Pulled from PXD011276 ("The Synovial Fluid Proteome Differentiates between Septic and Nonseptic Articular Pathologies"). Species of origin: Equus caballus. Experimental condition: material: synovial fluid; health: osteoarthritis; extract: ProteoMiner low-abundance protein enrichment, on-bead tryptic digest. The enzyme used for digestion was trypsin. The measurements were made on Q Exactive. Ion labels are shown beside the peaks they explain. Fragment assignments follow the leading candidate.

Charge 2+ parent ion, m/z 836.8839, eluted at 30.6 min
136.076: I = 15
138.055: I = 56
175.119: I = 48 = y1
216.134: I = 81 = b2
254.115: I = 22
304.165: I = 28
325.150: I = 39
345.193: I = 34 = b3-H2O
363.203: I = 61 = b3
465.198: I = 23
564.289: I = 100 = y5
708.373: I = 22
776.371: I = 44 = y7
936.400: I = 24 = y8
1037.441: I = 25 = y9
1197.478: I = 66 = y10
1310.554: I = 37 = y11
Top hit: SKFIC[Carbamidomethyl]TC[Carbamidomethyl]PDGFQGR 99%
Modifications: carbamidomethylation on C5 and carbamidomethylation on C7
Formula: C71H109N21O22S2
Precursor error: +2.1 ppm
Explained intensity: 72%
Bond coverage: 8 of 13
Protein: Factor VII-activating protease (HABP2, A0A5F5PJC3)
Residues: 131-144
Protein's organism: Equus caballus